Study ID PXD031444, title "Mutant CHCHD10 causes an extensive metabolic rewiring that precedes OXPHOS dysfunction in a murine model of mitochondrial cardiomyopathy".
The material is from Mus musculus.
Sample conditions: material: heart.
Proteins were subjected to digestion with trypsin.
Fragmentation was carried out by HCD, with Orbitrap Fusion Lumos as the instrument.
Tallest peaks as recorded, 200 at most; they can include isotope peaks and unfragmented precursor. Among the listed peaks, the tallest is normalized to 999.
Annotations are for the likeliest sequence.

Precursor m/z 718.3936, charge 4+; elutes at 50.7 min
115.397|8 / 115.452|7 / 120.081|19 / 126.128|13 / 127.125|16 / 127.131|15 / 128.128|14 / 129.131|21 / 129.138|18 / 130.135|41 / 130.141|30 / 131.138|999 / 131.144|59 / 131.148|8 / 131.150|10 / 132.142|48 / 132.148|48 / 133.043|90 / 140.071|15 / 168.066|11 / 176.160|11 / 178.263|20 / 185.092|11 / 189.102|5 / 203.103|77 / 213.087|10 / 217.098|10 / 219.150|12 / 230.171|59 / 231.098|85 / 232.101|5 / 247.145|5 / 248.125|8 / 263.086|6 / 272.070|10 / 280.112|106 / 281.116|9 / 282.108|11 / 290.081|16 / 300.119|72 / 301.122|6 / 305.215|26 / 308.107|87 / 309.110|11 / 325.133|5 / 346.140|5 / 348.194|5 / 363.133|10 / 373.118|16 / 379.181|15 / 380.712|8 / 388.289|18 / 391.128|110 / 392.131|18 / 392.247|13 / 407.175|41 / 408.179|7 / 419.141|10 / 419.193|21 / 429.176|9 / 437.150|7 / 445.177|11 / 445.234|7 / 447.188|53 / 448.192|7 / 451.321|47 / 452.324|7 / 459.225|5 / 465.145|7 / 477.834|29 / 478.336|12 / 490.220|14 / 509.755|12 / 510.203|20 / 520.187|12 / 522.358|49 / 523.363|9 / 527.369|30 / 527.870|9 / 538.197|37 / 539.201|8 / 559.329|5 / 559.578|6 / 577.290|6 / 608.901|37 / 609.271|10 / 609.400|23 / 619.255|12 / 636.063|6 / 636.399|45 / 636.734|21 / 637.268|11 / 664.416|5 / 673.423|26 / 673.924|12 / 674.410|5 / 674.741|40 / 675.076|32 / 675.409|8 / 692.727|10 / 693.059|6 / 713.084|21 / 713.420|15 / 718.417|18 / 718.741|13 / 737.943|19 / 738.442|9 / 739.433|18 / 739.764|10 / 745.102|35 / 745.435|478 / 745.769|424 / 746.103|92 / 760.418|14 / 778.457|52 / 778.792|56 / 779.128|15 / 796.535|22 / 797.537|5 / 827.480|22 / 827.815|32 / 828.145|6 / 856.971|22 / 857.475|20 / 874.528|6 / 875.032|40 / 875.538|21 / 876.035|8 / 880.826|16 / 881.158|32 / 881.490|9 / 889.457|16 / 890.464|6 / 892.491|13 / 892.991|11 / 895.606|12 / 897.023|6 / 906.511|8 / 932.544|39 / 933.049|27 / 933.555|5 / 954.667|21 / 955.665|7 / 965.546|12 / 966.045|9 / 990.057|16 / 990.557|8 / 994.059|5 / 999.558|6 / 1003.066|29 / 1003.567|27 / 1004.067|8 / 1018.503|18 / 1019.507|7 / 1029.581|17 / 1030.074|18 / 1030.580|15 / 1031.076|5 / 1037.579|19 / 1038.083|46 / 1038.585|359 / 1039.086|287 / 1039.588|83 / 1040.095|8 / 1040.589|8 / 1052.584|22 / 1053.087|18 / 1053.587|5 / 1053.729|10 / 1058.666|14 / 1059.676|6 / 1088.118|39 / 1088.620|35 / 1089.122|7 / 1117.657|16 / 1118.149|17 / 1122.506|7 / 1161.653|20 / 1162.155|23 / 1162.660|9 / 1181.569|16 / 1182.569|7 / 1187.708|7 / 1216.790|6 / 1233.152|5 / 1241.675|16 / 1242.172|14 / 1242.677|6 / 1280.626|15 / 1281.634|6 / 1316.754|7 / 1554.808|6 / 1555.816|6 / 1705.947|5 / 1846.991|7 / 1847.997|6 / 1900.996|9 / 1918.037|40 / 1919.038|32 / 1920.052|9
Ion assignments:
451.321 → y1 +K[+304.2071]
522.358 → y2 +A
954.667 → y3 +K[+304.2071]
477.834 → y3^2
1053.729 → y4 +V
527.369 → y4^2
1216.790 → y5 +Y
608.901 → y5^2
673.423 → y6^2 +E
737.943 → y7^2 +E
636.399 → y8^3 +K[+304.2071]
674.741 → y9^3 +D
713.084 → y10^3 +D
1117.657 → y11^2 +P
745.435 → y11^3
778.457 → y12^3 +V
827.480 → y13^3 +F
880.826 → y14^3 +C[+57.0215]
231.098 → b2 +TE
391.128 → b3 +C[+57.0215]
538.197 → b4 +F
637.268 → b5 +V
664.416 → y6-18^2
213.087 → b2-18
373.118 → b3-18
520.187 → b4-18
619.255 → b5-18
203.103 → a2
363.133 → a3
510.203 → a4
609.271 → a5
219.150 → internal FV-28
247.145 → internal FV
272.070 → internal EC[+57.0215]-18
280.112 → internal C[+57.0215]F-28
290.081 → internal EC[+57.0215]
308.107 → internal C[+57.0215]F
407.175 → internal C[+57.0215]FV
419.141 → internal EC[+57.0215]F-18
437.150 → internal EC[+57.0215]F
459.225 → internal FVPD
760.418 → internal PDDK[+304.2071]
889.457 → internal PDDK[+304.2071]E
1018.503 → internal PDDK[+304.2071]EE
120.081 → immonium F
133.043 → immonium C(cam)
305.215 → tag ion
126.128 → tag reporter
127.125 → tag reporter
127.131 → tag reporter
128.128 → tag reporter
129.131 → tag reporter
129.138 → tag reporter
130.135 → tag reporter
130.141 → tag reporter
131.138 → tag reporter
131.144 → tag reporter
131.148 → tag reporter
131.150 → tag reporter
132.142 → tag reporter
132.148 → tag reporter
232.101 → b2 M+1
281.116 → internal C[+57.0215]F-28 M+1
309.110 → internal C[+57.0215]F M+1
392.131 → b3 M+1
408.179 → internal C[+57.0215]FV M+1
452.324 → y1 M+1
478.336 → y3^2 M+1
523.363 → y2 M+1
527.870 → y4^2 M+1
539.201 → b4 M+1
609.400 → y5^2 M+1
636.734 → y8^3 M+1
673.924 → y6^2 M+1
675.076 → y9^3 M+1
675.409 → y9^3 M+2
713.420 → y10^3 M+1
738.442 → y7^2 M+1
745.769 → y11^3 M+1
746.103 → y11^3 M+2
778.792 → y12^3 M+1
779.128 → y12^3 M+2
827.815 → y13^3 M+1
828.145 → y13^3 M+2
881.158 → y14^3 M+1
881.490 → y14^3 M+2
890.464 → internal PDDK[+304.2071]E M+1
955.665 → y3 M+1
1019.507 → internal PDDK[+304.2071]EE M+1
1118.149 → y11^2 M+1
Best candidate: TEC[+57.0215]FVPDDK[+304.2071]EEYVK[+304.2071]AK[+304.2071]
ID confidence: secure
Modifications: carbamidomethylation on C3, a TMTpro tag on K9, a TMTpro tag on K14 and a TMTpro tag on K16 | Theoretical neutral mass: 2869.5353 Da | Mass error: +3.5 ppm | Cleavages seen: 14 of 15 | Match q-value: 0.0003 | Protein: Myosin-6 (Myh6, Q02566) | Position in protein: 35-50 | Species: Mus musculus | Measured neutral mass: 2869.545 Da | Stretches of unproven order: T1-E2